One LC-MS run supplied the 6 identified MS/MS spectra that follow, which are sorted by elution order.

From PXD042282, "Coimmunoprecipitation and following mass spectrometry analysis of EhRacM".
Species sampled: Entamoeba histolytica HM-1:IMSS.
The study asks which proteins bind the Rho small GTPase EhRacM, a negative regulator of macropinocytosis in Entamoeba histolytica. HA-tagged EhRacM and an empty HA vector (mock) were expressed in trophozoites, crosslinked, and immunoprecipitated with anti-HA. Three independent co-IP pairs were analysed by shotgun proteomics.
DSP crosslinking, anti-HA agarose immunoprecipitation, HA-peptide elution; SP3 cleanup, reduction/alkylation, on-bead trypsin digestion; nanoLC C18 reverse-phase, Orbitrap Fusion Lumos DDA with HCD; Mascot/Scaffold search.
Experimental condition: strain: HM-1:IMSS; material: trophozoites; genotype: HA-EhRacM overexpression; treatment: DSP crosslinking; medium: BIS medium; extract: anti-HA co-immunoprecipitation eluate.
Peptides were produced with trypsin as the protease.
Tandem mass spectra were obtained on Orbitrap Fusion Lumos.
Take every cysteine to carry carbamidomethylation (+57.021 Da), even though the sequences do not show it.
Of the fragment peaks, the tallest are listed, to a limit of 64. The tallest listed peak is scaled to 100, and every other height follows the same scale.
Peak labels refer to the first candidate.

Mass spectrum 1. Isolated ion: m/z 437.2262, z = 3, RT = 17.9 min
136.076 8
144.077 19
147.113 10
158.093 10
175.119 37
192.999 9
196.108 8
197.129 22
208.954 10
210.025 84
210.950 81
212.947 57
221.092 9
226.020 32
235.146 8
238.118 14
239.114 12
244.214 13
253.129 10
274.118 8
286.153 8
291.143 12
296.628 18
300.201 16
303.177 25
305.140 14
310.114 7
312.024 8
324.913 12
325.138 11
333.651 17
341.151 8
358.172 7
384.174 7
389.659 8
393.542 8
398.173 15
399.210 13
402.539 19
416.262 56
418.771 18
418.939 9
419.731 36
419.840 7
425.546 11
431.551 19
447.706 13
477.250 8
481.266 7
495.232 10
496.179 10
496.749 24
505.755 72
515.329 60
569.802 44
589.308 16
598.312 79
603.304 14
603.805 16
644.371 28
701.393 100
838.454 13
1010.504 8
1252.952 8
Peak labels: 175.119 [y1] | 303.177 [y2] | 416.262 [y3] | 515.329 [y4] | 644.371 [y5] | 701.393 [y6] | 838.454 [y7] | 419.731 [y7^2+] | 1010.504 [y9] | 505.755 [y9^2+] | 569.802 [y10^2+] | 598.312 [y11^2+] | 399.210 [y11^3+] | 305.140 [b6^2+] | 333.651 [b7^2+] | 398.173 [b8^2+] | 447.706 [b9^2+] | 158.093 [y1-17] | 286.153 [y2-17] | 496.749 [y9-18^2+] | 589.308 [y11-18^2+] | 296.628 [b6-17^2+] | 325.138 [b7-17^2+] | 389.659 [b8-17^2+] | 144.077 [a2] | 431.551 [parent-17^3+] | 310.114 [internal GDH] | 358.172 [internal GKGD]
Peptide: NGKGDHGEVLQR
Confidence: very strong, 99%

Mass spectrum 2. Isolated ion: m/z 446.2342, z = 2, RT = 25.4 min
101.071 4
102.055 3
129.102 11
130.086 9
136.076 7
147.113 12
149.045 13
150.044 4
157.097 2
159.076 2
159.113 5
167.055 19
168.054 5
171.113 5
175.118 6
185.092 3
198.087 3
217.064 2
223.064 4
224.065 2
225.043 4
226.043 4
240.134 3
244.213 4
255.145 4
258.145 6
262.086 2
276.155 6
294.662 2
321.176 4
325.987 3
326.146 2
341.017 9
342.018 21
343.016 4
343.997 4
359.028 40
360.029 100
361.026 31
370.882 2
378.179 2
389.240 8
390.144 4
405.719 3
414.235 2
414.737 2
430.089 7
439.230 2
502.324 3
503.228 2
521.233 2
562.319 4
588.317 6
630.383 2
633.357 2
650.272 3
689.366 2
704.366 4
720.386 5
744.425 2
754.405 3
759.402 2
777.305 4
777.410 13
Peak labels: 147.113 [y1] | 276.155 [y2] | 389.240 [y3] | 502.324 [y4] | 630.383 [y5] | 744.425 [y6] | 262.086 [b2] | 390.144 [b3] | 503.228 [b4] | 129.102 [y1-18] | 130.086 [y1-17] | 258.145 [y2-18] | 198.087 [b2-64] | 326.146 [b3-64] | 439.230 [b4-64] | 414.235 [parent-64^2+] | 101.071 [imm(Q)] | 102.055 [imm(E)]
Peptide: M[Oxidation]NQIIEK
Confidence: strong, 90%
Protein: UDP-glucose:glycoprotein glucosyltransferase, putative (EHI_015280, C4M0W6)
Protein positions: 614-620
Probably co-isolated: IGSAGAISSK, 2+, precursor 445.75. Ions: 171.113 [b2] | 321.176 [y3] | 562.319 [y6] | 633.357 [y7] | 720.386 [y8] | 777.410 [y9]

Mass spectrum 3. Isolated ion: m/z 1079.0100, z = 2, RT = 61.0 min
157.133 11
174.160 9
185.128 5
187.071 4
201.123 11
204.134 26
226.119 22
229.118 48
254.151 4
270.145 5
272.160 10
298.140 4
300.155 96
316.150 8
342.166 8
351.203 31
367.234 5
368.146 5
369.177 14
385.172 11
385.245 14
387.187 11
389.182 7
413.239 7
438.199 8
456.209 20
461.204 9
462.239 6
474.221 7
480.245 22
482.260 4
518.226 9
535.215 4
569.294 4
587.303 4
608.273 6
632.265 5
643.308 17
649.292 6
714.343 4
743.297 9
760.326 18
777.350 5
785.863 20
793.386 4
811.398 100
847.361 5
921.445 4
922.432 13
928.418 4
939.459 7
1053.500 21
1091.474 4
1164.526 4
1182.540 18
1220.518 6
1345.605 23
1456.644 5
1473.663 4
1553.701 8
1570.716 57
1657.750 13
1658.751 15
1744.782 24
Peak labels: 204.134 [y2] | 351.203 [y3] | 480.245 [y4] | 643.308 [y5] | 714.343 [y6] | 811.398 [y7] | 939.459 [y8] | 1053.500 [y9] | 1182.540 [y10] | 1345.605 [y11] | 1473.663 [y12] | 1570.716 [y13] | 785.863 [y13^2+] | 1657.750 [y14] | 1744.782 [y15] | 229.118 [b2] | 300.155 [b3] | 413.239 [b4] | 587.303 [b6] | 462.239 [y4-18] | 793.386 [y7-18] | 921.445 [y8-18] | 922.432 [y8-17] | 1164.526 [y10-18] | 1456.644 [y12-17] | 1553.701 [y13-17] | 777.350 [y13-17^2+] | 482.260 [b5-18] | 569.294 [b6-18] | 201.123 [a2] | 272.160 [a3] | 385.245 [a4] | 157.133 [internal AI-28] | 185.128 [internal AI] | 187.071 [internal DA] | 226.119 [internal PQ] | 387.187 [internal DAIS] | 389.182 [internal PQY] | 461.204 [internal PAYE] | 518.226 [internal PQYE] | 535.215 [internal QYEN] | 608.273 [internal PAYEF] | 632.265 [internal PQYEN] | 760.326 [internal PQYENQ] | 1658.751 [y14 iso1]
Peptide: IDAISSPQYENQPAYEFGK
Confidence: very strong, 99%
Protein: Phospholipase B-like (EHI_114320, C4M8M7)
Protein positions: 505-523

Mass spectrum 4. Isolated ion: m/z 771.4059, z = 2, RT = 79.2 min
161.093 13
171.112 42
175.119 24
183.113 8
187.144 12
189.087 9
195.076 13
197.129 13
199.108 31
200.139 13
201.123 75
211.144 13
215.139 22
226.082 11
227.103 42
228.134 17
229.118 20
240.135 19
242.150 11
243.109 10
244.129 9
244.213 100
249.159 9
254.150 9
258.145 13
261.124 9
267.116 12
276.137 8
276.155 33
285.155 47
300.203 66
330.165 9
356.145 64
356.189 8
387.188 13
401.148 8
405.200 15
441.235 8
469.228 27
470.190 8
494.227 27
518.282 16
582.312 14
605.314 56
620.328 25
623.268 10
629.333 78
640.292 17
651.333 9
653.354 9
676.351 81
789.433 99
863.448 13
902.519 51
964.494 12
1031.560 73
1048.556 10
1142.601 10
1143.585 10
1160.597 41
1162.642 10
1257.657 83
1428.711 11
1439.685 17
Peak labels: 276.155 [y2] | 405.200 [y3] | 518.282 [y4] | 605.314 [y5] | 676.351 [y6] | 789.433 [y7] | 902.519 [y8] | 1031.560 [y9] | 1160.597 [y10] | 1257.657 [y11] | 629.333 [y11^2+] | 1428.711 [y13] | 171.112 [b2] | 285.155 [b3] | 640.292 [b6] | 258.145 [y2-18] | 387.188 [y3-18] | 1142.601 [y10-18] | 1143.585 [y10-17] | 620.328 [y11-18^2+] | 494.227 [b5-17] | 623.268 [b6-17] | 183.113 [internal SI-18] | 199.108 [internal PE-28] | 201.123 [internal SI] | 227.103 [internal PE] | 330.165 [internal SIE] | 356.145 [internal PEE] | 469.228 [internal PEEI] | 470.190 [internal NPEE] | 582.312 [internal PEEIL] | 653.354 [internal PEEILA]
Peptide: LGNPEEILASIEEK
Confidence: very strong, 99%
Protein: cysteine--tRNA ligase (EHI_169700, C4M8V1)
Protein positions: 578-591

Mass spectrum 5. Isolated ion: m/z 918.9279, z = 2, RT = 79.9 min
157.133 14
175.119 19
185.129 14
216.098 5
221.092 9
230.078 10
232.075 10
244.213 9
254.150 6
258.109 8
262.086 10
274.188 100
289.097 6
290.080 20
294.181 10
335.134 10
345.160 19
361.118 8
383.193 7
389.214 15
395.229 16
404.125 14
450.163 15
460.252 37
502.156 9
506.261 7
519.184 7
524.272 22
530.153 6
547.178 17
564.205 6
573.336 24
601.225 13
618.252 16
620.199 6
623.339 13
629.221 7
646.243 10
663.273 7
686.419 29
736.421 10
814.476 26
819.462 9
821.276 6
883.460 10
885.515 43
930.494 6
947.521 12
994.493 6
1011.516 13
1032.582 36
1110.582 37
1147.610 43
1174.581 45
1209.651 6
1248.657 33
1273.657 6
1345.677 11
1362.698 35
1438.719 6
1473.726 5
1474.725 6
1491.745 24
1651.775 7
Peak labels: 294.181 [y2] | 395.229 [y3] | 524.272 [y4] | 623.339 [y5] | 736.421 [y6] | 883.460 [y7] | 1011.516 [y8] | 506.261 [y8^2+] | 1174.581 [y9] | 1273.657 [y10] | 221.092 [b2] | 335.134 [b3] | 450.163 [b4] | 564.205 [b5] | 663.273 [b6] | 819.462 [y7-64] | 947.521 [y8-64] | 994.493 [y8-17] | 1110.582 [y9-64] | 1209.651 [y10-64] | 1438.719 [y12-64] | 547.178 [b5-17] | 646.243 [b6-17]
Peptide: YGNDNVYQM[Oxidation]IVETFK
Confidence: very strong, 99%
Probably co-isolated: IACENTDFAQLIADVR, 2+, precursor 918.45. Ions: 175.119 [y1] | 185.129 [b2] | 274.188 [y2] | 345.160 [b3] | 389.214 [y3] | 460.252 [y4] | 573.336 [y5] | 686.419 [y6] | 814.476 [y7] | 885.515 [y8] | 1032.582 [y9] | 1147.610 [y10] | 1248.657 [y11] | 1362.698 [y12] | 1491.745 [y13] | 1651.775 [y14]

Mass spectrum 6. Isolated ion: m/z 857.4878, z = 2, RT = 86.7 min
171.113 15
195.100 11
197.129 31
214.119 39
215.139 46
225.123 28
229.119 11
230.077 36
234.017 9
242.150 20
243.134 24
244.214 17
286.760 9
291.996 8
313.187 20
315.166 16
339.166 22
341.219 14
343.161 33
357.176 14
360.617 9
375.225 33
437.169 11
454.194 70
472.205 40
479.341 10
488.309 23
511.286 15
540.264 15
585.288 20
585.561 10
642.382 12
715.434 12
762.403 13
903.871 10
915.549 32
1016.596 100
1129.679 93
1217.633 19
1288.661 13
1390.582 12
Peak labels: 375.225 [y3] | 488.309 [y4] | 715.434 [y6] | 915.549 [y8] | 1016.596 [y9] | 1129.679 [y10] | 243.134 [b2] | 357.176 [b3] | 472.205 [b4] | 585.288 [b5] | 225.123 [b2-18] | 339.166 [b3-18] | 454.194 [b4-18] | 215.139 [a2] | 214.119 [internal VN] | 229.119 [internal DI] | 230.077 [internal ND] | 315.166 [internal TVN] | 341.219 [internal NLI] | 343.161 [internal LND]
Peptide: ELNDIITTVNLIVEK
Confidence: very strong, 99%
Protein: Strumpellin (EHI_045500, C4LTG1)
Protein positions: 852-866